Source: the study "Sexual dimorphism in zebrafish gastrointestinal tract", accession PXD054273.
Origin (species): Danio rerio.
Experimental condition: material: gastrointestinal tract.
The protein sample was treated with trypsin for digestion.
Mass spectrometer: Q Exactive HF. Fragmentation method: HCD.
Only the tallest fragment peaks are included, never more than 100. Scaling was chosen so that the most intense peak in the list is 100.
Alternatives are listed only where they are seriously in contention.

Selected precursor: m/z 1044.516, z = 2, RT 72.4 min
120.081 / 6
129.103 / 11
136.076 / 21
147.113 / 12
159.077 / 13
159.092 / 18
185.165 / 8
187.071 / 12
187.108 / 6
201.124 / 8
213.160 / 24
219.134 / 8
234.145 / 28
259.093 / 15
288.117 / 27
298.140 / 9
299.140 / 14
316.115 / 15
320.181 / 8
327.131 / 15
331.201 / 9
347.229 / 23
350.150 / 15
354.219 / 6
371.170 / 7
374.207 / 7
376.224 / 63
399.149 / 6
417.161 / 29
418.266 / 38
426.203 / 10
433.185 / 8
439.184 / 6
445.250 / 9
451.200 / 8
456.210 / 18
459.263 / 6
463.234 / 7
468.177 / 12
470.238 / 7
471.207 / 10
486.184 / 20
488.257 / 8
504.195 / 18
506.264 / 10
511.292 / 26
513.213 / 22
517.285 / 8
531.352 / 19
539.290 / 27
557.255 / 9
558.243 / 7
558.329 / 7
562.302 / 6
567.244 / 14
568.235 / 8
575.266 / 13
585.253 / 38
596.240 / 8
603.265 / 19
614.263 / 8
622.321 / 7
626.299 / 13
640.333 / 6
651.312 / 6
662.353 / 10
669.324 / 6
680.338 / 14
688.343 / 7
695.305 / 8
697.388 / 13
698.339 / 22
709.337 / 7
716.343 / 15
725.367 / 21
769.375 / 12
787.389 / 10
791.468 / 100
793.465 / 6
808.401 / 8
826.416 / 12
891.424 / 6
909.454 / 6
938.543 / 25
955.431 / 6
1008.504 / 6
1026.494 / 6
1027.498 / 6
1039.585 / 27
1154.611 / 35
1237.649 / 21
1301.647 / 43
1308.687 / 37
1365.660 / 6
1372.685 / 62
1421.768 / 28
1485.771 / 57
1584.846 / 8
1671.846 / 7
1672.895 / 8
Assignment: TGEESVLAM(ox)DTFPYLALSK (almost certain, 99%)
PTMs: oxidation on M9
Formula: C93H146N20O32S
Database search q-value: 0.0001
From protein: Intestinal-type alkaline phosphatase isoform X1 (alpi.2, A0AC58IF05)
Protein positions: 94-112
Stretches of unproven order: T1-G2, P13-Y14
Peak labels: 147.113 y1, 234.145 y2, 347.229 y3, 418.266 y4, 531.352 y5, 791.468 y7, 938.543 y8, 1039.585 y9, 1154.611 y10, 1301.647 y11, 1372.685 y12, 1485.771 y13, 1584.846 y14, 159.077 b2, 288.117 b3, 417.161 b4, 504.195 b5, 603.265 b6, 716.343 b7, 787.389 b8, 129.103 y1-H2O, 511.292 y9-H2O(2+), 1237.649 y11-CH4SO, 1308.687 y12-CH4SO, 1421.768 y13-CH4SO, 399.149 b4-H2O, 486.184 b5-H2O, 585.253 b6-H2O, 698.339 b7-H2O, 769.375 b8-H2O, 575.266 a6, 185.165 int. VL-CO, 187.071 int. GE, 187.108 int. SV, 201.124 int. LS, 213.160 int. VL, 259.093 int. EE, 316.115 int. GEE, 374.207 int. PYL, 558.329 int. PYLAL, 120.081 immonium F, 136.076 immonium Y